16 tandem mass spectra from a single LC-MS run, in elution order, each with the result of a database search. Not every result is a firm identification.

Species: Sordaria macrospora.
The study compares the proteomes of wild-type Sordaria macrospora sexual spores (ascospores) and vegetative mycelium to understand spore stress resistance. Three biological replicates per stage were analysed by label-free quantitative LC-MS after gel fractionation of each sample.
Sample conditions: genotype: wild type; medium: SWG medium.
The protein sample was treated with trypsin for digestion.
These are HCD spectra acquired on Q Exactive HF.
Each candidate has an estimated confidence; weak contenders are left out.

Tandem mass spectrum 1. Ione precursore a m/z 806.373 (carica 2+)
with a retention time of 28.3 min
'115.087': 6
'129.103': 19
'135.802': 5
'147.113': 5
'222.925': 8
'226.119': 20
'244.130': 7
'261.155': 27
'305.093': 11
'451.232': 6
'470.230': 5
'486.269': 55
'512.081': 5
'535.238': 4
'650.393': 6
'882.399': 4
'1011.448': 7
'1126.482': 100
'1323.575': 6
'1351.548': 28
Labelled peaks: [(147.113, "y1"), (261.155, "y2"), (486.269, "y4"), (470.230, "b4"), (882.399, "b7"), (1011.448, "b8"), (1126.482, "b9"), (129.103, "y1-H2O"), (244.130, "y2-NH3"), (226.119, "internal PQ")]
Putative IDs: {"(fo)-EGVRPEWEDPQNK": "80%"}

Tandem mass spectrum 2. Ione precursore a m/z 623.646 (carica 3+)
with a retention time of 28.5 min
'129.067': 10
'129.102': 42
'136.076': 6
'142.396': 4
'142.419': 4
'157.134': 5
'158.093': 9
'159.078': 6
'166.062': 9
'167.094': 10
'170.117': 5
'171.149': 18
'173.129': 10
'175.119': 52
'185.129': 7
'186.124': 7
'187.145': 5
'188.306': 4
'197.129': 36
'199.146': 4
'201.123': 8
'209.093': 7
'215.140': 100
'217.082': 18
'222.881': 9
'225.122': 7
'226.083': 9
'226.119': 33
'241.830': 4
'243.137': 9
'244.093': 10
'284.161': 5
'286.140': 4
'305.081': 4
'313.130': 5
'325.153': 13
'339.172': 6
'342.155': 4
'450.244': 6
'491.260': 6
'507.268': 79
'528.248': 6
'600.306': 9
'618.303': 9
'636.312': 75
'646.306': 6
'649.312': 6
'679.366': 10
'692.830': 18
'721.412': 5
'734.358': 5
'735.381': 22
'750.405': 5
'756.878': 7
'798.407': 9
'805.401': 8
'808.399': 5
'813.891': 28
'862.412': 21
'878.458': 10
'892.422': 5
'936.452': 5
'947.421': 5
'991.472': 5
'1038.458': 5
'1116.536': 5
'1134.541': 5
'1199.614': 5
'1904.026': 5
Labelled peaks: [(175.119, "y1"), (450.244, "y4"), (507.268, "y5"), (636.312, "y6"), (735.381, "y7"), (936.452, "y9"), (649.312, "y12++"), (692.830, "y13++"), (756.878, "y14++"), (813.891, "y15++"), (243.137, "b2"), (1134.541, "b10"), (158.093, "y1-NH3"), (618.303, "y6-H2O"), (225.122, "b2-H2O"), (1116.536, "b10-H2O"), (215.140, "a2"), (129.067, "internal GA"), (226.083, "internal EGG-H2O"), (244.093, "internal EGG"), (286.140, "internal VEG")]
Putative IDs: {"EINKSELPSNVEGGAFR and a sodium ion in place of a proton (+21.982 Da), position not fixed by the fragments": "90%"}

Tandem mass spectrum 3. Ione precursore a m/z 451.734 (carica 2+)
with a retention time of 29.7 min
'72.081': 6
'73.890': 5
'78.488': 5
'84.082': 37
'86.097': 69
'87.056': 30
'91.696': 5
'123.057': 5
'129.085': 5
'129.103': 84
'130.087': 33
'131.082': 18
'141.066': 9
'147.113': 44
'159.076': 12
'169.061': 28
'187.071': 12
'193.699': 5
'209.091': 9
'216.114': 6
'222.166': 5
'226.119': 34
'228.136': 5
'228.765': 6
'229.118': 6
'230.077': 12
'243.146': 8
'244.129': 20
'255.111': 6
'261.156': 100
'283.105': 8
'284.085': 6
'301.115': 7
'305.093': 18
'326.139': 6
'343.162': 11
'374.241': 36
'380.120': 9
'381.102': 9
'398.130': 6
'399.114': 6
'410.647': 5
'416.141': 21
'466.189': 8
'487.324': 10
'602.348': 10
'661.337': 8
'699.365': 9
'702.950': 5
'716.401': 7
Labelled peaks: [(147.113, "y1"), (261.156, "y2"), (374.241, "y3"), (487.324, "y4"), (602.348, "y5"), (716.401, "y6"), (187.071, "b2"), (301.115, "b3"), (416.141, "b4"), (129.103, "y1-H2O"), (130.087, "y1-NH3"), (243.146, "y2-H2O"), (244.129, "y2-NH3"), (699.365, "y6-NH3"), (169.061, "b2-H2O"), (283.105, "b3-H2O"), (284.085, "b3-NH3"), (398.130, "b4-H2O"), (399.114, "b4-NH3"), (159.076, "a2"), (228.136, "internal LN"), (229.118, "internal DL"), (230.077, "internal ND"), (343.162, "internal NDL"), (84.082, "imm K-NH3"), (86.097, "imm L/I"), (87.056, "imm N")]
Putative IDs: {"(fo)-SANDLLNK": "85%"}

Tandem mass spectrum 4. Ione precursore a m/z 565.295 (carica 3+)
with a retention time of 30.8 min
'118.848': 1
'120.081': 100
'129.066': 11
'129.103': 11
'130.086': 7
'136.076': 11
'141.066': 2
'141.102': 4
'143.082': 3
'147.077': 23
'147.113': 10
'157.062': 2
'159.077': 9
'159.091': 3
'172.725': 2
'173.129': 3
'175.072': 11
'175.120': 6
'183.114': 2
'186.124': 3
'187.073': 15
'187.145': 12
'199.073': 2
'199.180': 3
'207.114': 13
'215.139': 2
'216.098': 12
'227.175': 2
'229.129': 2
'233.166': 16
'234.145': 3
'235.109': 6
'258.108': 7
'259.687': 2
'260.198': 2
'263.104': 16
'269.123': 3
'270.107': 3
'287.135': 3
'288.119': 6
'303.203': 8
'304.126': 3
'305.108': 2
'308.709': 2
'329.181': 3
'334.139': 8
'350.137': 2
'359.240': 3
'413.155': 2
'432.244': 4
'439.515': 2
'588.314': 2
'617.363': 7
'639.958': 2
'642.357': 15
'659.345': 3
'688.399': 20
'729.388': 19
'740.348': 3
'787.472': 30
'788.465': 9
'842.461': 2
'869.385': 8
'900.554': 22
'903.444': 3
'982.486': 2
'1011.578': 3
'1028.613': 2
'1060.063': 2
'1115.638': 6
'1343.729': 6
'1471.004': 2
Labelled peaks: [(147.113, "y1"), (303.203, "y3"), (432.244, "y4"), (617.363, "y5"), (688.399, "y6"), (787.472, "y7"), (900.554, "y8"), (1028.613, "y9"), (1115.638, "y10"), (175.072, "b2"), (129.103, "y1-H2O"), (130.086, "y1-NH3"), (1011.578, "y9-NH3"), (157.062, "b2-H2O"), (304.126, "b3-H2O"), (147.077, "a2"), (141.066, "internal AS-H2O"), (143.082, "internal AA"), (159.077, "internal AS"), (187.073, "internal DA"), (207.114, "internal SF-CO"), (216.098, "internal SQ"), (235.109, "internal SF"), (258.108, "internal DAA"), (263.104, "internal FD"), (269.123, "internal ASQ-H2O"), (287.135, "internal ASQ"), (329.181, "internal SQI"), (334.139, "internal FDA"), (350.137, "internal SFD"), (120.081, "imm F")]
Putative IDs: {"SSFDAASQIVAK(cam)EGVK": "55%", "SSFDAASQIVAKE(cam)GVK": "15%"}
The fragments leave the site open.

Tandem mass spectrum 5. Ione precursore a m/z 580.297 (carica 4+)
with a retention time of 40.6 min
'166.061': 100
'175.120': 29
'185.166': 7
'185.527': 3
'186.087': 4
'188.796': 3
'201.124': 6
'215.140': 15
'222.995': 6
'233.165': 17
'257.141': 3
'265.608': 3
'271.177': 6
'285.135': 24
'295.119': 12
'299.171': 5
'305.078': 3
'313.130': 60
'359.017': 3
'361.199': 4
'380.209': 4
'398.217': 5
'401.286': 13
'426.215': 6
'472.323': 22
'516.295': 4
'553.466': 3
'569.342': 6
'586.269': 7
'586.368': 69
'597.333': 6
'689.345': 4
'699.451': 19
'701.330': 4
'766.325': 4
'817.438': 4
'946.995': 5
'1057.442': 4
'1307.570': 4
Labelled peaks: [(175.120, "y1"), (401.286, "y3"), (472.323, "y4"), (586.368, "y5"), (699.451, "y6"), (166.061, "b1"), (313.130, "b2"), (426.215, "b3"), (271.177, "y2-NH3"), (569.342, "y5-NH3"), (295.119, "b2-H2O"), (285.135, "a2"), (398.217, "a3"), (186.087, "internal NA"), (299.171, "internal INA")]
Putative IDs: {"(fo)-HFIEGGDLGNREEHINALIR": "40%"}

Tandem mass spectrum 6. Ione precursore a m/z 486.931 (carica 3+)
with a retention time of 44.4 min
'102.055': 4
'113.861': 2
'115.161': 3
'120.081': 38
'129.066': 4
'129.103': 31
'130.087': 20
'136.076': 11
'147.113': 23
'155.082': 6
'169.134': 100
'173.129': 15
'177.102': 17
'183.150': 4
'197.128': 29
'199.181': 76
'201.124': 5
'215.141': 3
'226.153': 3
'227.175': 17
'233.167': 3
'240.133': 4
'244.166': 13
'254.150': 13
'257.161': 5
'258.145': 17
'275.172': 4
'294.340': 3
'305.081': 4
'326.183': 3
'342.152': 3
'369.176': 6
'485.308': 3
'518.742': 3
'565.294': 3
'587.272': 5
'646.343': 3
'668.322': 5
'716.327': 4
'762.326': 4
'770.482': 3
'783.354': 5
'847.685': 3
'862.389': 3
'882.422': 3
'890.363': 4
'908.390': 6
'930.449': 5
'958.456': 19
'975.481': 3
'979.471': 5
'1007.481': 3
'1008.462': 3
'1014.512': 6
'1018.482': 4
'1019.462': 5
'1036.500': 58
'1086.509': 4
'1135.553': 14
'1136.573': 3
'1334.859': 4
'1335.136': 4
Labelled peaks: [(147.113, "y1"), (275.172, "y2"), (668.322, "y5"), (783.354, "y6"), (882.422, "y7"), (979.471, "y8"), (1036.500, "y9"), (518.742, "y9++"), (1135.553, "y10"), (227.175, "b2"), (129.103, "y1-H2O"), (130.087, "y1-NH3"), (257.161, "y2-H2O"), (258.145, "y2-NH3"), (1018.482, "y9-H2O"), (1019.462, "y9-NH3"), (199.181, "a2"), (254.150, "internal PVG"), (369.176, "internal GPVD"), (565.294, "internal PVGPVD"), (102.055, "imm E")]
Putative IDs: {"ILPVGPVDEIEQK with a sodium ion in place of a proton (+21.982 Da); the site is not settled": "90%"}

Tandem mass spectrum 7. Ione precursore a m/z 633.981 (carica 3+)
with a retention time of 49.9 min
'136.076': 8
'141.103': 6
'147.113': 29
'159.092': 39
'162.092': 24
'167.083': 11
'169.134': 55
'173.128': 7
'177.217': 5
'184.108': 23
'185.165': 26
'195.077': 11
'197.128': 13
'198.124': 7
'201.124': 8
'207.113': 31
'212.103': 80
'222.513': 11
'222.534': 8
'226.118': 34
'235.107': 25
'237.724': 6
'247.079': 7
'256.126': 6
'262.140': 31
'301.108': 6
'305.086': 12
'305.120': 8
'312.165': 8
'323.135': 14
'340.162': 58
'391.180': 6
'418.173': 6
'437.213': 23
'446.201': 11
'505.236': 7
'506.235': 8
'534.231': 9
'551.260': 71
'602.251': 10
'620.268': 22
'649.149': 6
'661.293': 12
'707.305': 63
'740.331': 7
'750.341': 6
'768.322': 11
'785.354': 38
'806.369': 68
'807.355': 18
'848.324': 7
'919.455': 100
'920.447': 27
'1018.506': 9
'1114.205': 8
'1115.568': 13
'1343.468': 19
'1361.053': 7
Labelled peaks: [(147.113, "y1"), (262.140, "y2"), (505.236, "y4"), (620.268, "y5"), (707.305, "y6"), (806.369, "y7"), (919.455, "y8"), (1018.506, "y9"), (1115.568, "y10"), (235.107, "b2"), (446.201, "b4"), (785.354, "b7"), (602.251, "y5-H2O"), (768.322, "b7-NH3"), (207.113, "a2"), (169.134, "internal PV-CO"), (184.108, "internal PN-CO"), (197.128, "internal PV"), (198.124, "internal PQ-CO"), (212.103, "internal PN"), (226.118, "internal PQ"), (340.162, "internal NPQ"), (437.213, "internal PNPQ"), (551.260, "internal PNPQN"), (159.092, "imm W")]
Putative IDs: {"FSPNPQNPVIVSS(fo)GWDK": "90%"}

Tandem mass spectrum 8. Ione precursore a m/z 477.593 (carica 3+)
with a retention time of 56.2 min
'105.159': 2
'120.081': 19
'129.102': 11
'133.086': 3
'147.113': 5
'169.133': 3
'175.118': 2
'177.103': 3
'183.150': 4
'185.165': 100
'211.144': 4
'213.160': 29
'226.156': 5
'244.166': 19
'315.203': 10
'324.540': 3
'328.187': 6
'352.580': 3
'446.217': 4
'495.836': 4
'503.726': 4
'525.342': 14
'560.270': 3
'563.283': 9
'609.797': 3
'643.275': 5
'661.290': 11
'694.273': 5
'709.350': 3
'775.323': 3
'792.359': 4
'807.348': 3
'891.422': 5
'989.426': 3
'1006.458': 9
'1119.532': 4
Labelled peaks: [(147.113, "y1"), (244.166, "y2"), (315.203, "y3"), (525.342, "y5"), (792.359, "y7"), (891.422, "y8"), (446.217, "y8++"), (1006.458, "y9"), (503.726, "y9++"), (1119.532, "y10"), (560.270, "y10++"), (609.797, "y11++"), (213.160, "b2"), (129.102, "y1-H2O"), (226.156, "y2-H2O"), (661.290, "y6-NH3"), (775.323, "y7-NH3"), (989.426, "y9-NH3"), (185.165, "a2"), (183.150, "internal PL-CO"), (211.144, "internal PL"), (328.187, "internal VID")]
Putative IDs: {"VIVIDVNDPLAPK plus a calcium ion in place of two protons (+37.947 Da), site not determined": "90%"}

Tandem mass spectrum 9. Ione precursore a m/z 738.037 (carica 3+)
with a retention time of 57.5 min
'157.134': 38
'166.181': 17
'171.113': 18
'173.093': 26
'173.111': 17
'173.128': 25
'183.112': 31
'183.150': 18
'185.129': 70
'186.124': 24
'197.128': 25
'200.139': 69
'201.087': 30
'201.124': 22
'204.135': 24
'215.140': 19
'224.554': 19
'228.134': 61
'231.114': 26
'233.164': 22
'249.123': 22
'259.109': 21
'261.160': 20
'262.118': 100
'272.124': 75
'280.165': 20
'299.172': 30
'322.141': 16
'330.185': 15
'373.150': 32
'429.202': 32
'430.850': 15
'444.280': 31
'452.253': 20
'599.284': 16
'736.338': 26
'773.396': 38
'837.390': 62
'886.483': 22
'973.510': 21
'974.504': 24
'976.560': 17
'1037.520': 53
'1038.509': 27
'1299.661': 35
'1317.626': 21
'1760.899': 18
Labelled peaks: [(204.135, "y2"), (452.253, "y4"), (599.284, "y5"), (736.338, "y6"), (837.390, "y7"), (1037.520, "y9"), (272.124, "b3"), (186.124, "y2-H2O"), (773.396, "y7-CH4SO"), (886.483, "y8-CH4SO"), (973.510, "y9-CH4SO")]
Putative IDs: {"AAEFNIALEDVSITHM(ox)TFGK with an M+2 precursor": "90%"}

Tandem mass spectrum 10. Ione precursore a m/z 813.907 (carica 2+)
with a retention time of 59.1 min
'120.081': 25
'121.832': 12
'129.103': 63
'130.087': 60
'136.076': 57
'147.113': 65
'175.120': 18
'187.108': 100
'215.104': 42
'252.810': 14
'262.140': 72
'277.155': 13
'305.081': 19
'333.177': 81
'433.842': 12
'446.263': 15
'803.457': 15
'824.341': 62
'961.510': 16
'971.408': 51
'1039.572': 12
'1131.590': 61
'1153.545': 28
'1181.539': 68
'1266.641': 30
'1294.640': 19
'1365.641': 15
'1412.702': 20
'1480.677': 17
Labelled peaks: [(147.113, "y1"), (262.140, "y2"), (333.177, "y3"), (446.263, "y4"), (803.457, "y7"), (1412.702, "y13"), (215.104, "b2"), (824.341, "b8"), (971.408, "b9"), (1181.539, "b11"), (1294.640, "b12"), (1365.641, "b13"), (1480.677, "b14"), (129.103, "y1-H2O"), (130.087, "y1-NH3"), (187.108, "a2"), (1153.545, "a11"), (1266.641, "a12"), (120.081, "imm F")]
Putative IDs: {"DVTGSQVDFPIIADK with a sodium ion in place of a proton (+21.982 Da) (unlocalised)": "90%"}

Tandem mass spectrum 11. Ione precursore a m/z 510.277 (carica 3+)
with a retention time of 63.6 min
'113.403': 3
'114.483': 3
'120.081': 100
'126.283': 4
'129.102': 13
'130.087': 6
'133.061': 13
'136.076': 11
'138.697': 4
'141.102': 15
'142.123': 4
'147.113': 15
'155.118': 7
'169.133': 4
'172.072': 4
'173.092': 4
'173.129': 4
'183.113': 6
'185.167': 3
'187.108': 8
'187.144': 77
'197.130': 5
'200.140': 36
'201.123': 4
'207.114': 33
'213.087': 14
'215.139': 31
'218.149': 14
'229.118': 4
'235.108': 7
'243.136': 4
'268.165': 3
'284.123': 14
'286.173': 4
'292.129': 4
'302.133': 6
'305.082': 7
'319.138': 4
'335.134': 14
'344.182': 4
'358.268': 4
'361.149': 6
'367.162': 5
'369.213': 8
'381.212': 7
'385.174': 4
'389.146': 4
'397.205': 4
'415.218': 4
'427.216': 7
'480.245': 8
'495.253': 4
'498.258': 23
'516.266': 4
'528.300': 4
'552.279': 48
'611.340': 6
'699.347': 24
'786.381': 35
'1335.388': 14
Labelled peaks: [(147.113, "y1"), (218.149, "y2"), (381.212, "y3"), (495.253, "y4"), (552.279, "y5"), (699.347, "y6"), (786.381, "y7"), (215.139, "b2"), (344.182, "b3"), (516.266, "b5"), (129.102, "y1-H2O"), (130.087, "y1-NH3"), (200.140, "y2-H2O"), (201.123, "y2-NH3"), (385.174, "y7-NH3++"), (197.130, "b2-H2O"), (427.216, "b4-H2O"), (498.258, "b5-H2O"), (611.340, "b6-H2O"), (187.144, "a2"), (172.072, "internal GN"), (173.092, "internal TA"), (207.114, "internal SF-CO"), (235.108, "internal SF"), (243.136, "internal IE"), (284.123, "internal ETA-H2O"), (292.129, "internal SFG"), (302.133, "internal ETA"), (319.138, "internal FGN"), (335.134, "internal GNY"), (415.218, "internal IETA"), (120.081, "imm F"), (136.076, "imm Y")]
Putative IDs: {"TIETALLSFGNYAK with an M+1 precursor": "99%"}

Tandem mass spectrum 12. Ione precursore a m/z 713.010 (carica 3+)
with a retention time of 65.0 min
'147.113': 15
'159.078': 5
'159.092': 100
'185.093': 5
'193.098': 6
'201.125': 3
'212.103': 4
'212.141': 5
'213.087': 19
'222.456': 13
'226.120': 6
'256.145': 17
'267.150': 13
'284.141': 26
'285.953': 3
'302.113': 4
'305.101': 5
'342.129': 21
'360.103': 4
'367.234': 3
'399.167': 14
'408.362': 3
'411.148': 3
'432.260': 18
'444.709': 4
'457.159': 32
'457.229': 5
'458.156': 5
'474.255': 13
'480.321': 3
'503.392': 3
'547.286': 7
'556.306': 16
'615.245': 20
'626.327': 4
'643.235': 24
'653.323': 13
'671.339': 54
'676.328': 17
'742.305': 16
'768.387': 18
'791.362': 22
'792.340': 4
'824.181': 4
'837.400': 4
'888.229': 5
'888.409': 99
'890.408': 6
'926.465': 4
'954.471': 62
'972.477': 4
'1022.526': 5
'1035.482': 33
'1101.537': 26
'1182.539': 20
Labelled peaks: [(147.113, "y1"), (432.260, "y3"), (547.286, "y4"), (676.328, "y5"), (791.362, "y6"), (888.409, "y7"), (444.709, "y7++"), (1035.482, "y8"), (1182.539, "y9"), (556.306, "b5"), (671.339, "b6"), (768.387, "b7"), (954.471, "b8"), (1101.537, "b9"), (653.323, "b6-H2O"), (185.093, "internal DP-CO"), (213.087, "internal DP"), (256.145, "internal PW-CO"), (284.141, "internal PW"), (302.113, "internal DW"), (342.129, "internal PDE"), (360.103, "internal DED"), (399.167, "internal DPW"), (457.159, "internal PDED"), (643.235, "internal PDEDW"), (742.305, "internal PDEDWV"), (159.092, "imm W")]
Putative IDs: {"KAQEVDPWFFPDEDWVK with an M+1 precursor": "99%"}

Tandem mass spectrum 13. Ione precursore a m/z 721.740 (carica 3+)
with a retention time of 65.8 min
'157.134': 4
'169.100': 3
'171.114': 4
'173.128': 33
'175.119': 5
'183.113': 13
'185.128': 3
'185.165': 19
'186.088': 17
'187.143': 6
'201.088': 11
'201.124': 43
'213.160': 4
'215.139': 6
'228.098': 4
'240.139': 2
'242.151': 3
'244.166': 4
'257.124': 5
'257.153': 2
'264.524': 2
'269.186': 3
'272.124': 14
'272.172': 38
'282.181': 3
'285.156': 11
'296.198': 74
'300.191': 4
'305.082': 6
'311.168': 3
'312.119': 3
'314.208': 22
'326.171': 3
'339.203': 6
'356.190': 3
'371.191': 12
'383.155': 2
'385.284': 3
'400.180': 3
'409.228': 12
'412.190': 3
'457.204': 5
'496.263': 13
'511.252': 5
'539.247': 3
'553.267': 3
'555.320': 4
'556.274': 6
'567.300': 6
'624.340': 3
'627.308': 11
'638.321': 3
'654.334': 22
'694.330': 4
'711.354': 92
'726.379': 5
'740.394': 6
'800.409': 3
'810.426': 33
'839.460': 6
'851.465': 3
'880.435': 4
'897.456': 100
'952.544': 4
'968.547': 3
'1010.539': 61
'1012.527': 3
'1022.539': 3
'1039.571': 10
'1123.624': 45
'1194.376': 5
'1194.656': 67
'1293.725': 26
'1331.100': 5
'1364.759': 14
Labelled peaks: [(175.119, "y1"), (272.172, "y2"), (409.228, "y3"), (496.263, "y4"), (567.300, "y5"), (654.334, "y6"), (711.354, "y7"), (810.426, "y8"), (897.456, "y9"), (1010.539, "y10"), (1123.624, "y11"), (1194.656, "y12"), (1293.725, "y13"), (1364.759, "y14"), (201.124, "b2"), (314.208, "b3"), (968.547, "b10"), (1039.571, "b11"), (694.330, "y7-NH3"), (880.435, "y9-NH3"), (183.113, "b2-H2O"), (296.198, "b3-H2O"), (851.465, "b9-H2O"), (173.128, "a2"), (157.134, "internal AL-CO"), (171.114, "internal AV"), (185.128, "internal AL"), (185.165, "internal IV-CO"), (186.088, "internal GQ"), (201.088, "internal AE"), (213.160, "internal IV"), (242.151, "internal AVA"), (257.124, "internal GQA"), (272.124, "internal AEA"), (282.181, "internal SIV-H2O"), (285.156, "internal VGQ"), (300.191, "internal SIV"), (371.191, "internal AEAV"), (400.180, "internal QAEA")]
Putative IDs: {"LSIVGQAEAVALLSVGSASHPR with an M+1 precursor": "99%"}

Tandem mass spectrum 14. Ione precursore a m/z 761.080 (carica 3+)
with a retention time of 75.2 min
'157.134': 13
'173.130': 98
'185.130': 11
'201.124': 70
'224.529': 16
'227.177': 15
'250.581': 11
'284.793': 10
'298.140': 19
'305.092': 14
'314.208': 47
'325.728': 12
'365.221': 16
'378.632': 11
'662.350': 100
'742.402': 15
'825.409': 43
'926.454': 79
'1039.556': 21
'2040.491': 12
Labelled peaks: [(365.221, "y3"), (662.350, "y6"), (825.409, "y7"), (926.454, "y8"), (1039.556, "y9"), (201.124, "b2"), (314.208, "b3"), (173.130, "a2"), (157.134, "internal LA-CO"), (185.130, "internal LA"), (227.177, "internal IL"), (298.140, "internal PAE")]
Putative IDs: {"SILAGSTAGAVEIAITYPAEFAK with an M+1 precursor": "90%"}

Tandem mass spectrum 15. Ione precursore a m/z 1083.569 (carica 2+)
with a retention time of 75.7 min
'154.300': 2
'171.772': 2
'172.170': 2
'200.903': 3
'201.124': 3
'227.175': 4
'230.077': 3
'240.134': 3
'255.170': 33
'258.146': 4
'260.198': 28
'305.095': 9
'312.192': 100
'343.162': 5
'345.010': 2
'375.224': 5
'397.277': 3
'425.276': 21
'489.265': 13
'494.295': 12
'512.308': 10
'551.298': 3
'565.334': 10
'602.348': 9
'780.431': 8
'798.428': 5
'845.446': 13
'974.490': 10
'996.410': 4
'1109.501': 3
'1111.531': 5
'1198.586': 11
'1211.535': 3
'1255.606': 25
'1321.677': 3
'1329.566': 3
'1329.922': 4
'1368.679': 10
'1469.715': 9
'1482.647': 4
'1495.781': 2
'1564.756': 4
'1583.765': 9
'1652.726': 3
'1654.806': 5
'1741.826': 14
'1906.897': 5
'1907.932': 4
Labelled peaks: [(260.198, "y2"), (375.224, "y3"), (489.265, "y4"), (602.348, "y5"), (845.446, "y7"), (974.490, "y8"), (1111.531, "y9"), (1198.586, "y10"), (1255.606, "y11"), (1368.679, "y12"), (1469.715, "y13"), (1583.765, "y14"), (1654.806, "y15"), (1741.826, "y16"), (255.170, "b2"), (312.192, "b3"), (425.276, "b4"), (512.308, "b5"), (798.428, "b8"), (1321.677, "b13"), (1564.756, "b15"), (1906.897, "b18"), (494.295, "b5-H2O"), (565.334, "b6-H2O"), (780.431, "b8-H2O"), (227.175, "a2"), (397.277, "a4"), (201.124, "internal LS"), (230.077, "internal ND"), (240.134, "internal GLS-H2O"), (258.146, "internal GLS"), (343.162, "internal IND")]
Putative IDs: {"(fo)-LIGLSANTLGSHEGWINDIK": "85%"}

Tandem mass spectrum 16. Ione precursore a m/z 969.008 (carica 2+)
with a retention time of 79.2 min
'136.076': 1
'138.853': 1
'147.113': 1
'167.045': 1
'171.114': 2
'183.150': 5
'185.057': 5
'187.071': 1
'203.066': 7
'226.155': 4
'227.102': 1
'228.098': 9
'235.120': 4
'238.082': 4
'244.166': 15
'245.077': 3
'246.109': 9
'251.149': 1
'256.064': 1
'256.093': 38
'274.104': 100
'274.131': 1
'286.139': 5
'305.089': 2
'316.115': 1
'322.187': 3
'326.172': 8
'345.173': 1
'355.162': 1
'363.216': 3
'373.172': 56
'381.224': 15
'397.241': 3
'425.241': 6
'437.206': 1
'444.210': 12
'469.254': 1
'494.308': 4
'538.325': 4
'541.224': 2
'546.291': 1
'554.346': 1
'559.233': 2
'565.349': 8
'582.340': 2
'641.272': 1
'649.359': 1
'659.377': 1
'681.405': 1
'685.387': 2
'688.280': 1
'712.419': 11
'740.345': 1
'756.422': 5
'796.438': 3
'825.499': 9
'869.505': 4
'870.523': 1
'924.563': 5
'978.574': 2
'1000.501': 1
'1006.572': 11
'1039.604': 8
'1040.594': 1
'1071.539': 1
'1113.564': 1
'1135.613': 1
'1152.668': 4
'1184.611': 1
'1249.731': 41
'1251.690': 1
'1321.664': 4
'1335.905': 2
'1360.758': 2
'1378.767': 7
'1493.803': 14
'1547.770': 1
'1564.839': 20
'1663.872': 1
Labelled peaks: [(147.113, "y1"), (244.166, "y2"), (381.224, "y3"), (494.308, "y4"), (565.349, "y5"), (712.419, "y6"), (825.499, "y7"), (924.563, "y8"), (1039.604, "y9"), (1152.668, "y10"), (1249.731, "y11"), (1378.767, "y12"), (1493.803, "y13"), (1564.839, "y14"), (203.066, "b2"), (274.104, "b3"), (373.172, "b4"), (444.210, "b5"), (559.233, "b6"), (688.280, "b7"), (226.155, "y2-H2O"), (363.216, "y3-H2O"), (1360.758, "y12-H2O"), (185.057, "b2-H2O"), (256.093, "b3-H2O"), (355.162, "b4-H2O"), (541.224, "b6-H2O"), (246.109, "a3"), (171.114, "internal AV"), (187.071, "internal AD"), (227.102, "internal EP"), (235.120, "internal HP"), (245.077, "internal DE"), (251.149, "internal LH"), (286.139, "internal VAD"), (316.115, "internal ADE"), (322.187, "internal ALH"), (326.172, "internal PID"), (425.241, "internal PIDV"), (469.254, "internal FALH"), (538.325, "internal PIDVL")]
Putative IDs: {"(fo)-SSAVADEPIDVLFALHPK": "80%"}